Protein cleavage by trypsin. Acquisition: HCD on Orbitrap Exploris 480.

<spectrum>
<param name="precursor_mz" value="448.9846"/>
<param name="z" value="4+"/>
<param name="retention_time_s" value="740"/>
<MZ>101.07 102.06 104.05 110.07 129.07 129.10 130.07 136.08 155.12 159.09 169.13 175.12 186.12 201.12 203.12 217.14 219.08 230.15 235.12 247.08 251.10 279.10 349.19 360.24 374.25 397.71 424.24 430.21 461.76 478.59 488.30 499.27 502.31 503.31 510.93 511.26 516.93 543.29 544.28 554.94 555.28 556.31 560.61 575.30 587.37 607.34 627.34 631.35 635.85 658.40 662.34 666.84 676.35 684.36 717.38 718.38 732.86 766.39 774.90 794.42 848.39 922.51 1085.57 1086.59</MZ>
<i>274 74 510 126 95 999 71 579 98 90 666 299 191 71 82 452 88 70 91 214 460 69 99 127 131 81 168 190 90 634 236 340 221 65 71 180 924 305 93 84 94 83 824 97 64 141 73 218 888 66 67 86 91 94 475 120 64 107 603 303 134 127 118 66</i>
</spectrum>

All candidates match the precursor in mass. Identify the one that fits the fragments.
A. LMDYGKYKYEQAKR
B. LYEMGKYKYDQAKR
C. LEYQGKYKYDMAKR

Option: A; peptide: LMDYGKYKYEQAKR. Totals of matched b and y ions: 18 for A, 4 for B and 4 for C.

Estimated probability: 99%
Peak identities:
- 175.12: y1
- 374.25: y3
- 502.31: y4
- 631.35: y5
- 794.42: y6
- 397.71: y6^2
- 922.51: y7
- 461.76: y7^2
- 1085.57: y8
- 543.29: y8^2
- 607.34: y9^2
- 635.85: y10^2
- 424.24: y10^3
- 717.38: y11^2
- 478.59: y11^3
- 774.90: y12^2
- 516.93: y12^3
- 560.61: y13^3
- 627.34: y10-NH3^2
- 766.39: y12-NH3^2
- 217.14: a2
- 186.12: int(GK)
- 219.08: int(MD-CO)
- 247.08: int(MD)
- 251.10: int(DY-CO)
- 279.10: int(DY)
- 349.19: int(YGK)
- 101.07: imm. Q
- 102.06: imm. E
- 104.05: imm. M
- 136.08: imm. Y
Looks chimeric with: GAEHPHLAQKPEVWAVQGKR (5+), giving b2 129.07, y3 360.24, y4 488.30, y5 587.37, y6 658.40